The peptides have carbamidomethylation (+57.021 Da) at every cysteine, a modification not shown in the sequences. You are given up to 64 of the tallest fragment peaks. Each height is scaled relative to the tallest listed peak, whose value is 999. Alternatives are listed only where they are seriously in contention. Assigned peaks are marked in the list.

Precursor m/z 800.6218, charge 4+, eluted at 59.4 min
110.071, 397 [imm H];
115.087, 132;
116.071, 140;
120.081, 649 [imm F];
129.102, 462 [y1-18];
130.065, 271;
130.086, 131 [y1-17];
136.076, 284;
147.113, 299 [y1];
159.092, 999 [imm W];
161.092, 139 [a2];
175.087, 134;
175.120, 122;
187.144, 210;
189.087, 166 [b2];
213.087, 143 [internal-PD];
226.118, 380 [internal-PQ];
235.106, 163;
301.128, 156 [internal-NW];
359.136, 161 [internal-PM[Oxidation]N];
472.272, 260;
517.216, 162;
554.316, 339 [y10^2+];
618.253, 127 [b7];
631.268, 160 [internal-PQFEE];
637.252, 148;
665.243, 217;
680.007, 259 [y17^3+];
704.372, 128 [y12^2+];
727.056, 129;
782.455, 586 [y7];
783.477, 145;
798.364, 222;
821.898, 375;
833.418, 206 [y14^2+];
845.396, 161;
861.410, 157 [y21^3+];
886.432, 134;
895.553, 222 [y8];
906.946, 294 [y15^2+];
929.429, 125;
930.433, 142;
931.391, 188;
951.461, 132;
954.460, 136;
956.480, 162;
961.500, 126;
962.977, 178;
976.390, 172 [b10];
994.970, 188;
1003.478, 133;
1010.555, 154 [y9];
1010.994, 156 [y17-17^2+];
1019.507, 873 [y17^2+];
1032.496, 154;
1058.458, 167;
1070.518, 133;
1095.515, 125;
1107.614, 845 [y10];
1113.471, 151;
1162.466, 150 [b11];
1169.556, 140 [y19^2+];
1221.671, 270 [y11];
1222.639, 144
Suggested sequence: STSGPGMPM[Oxidation]NWPQFEEWNPDLPHTTAKK
How sure: 0.85
Other contenders: STSGPGM[Oxidation]PMNWPQFEEWNPDLPHTTAKK (confidence 0.10)
The fragments leave the site open.
Formula: C142H207N37O44S2
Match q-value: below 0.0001
Protein: Protein kinase C and casein kinase substrate in neurons protein 1 (Pacsin1, Q61644)

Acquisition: Species listed for the study: Homo sapiens and Mus musculus. Recorded for this sample: strain: C57BL/6; material: cerebellum; genotype: Sacs knockout; extract: whole tissue lysate (8 M urea); method: Orbitrap Exploris 480. The protease here was trypsin. Ion dissociation was performed by HCD.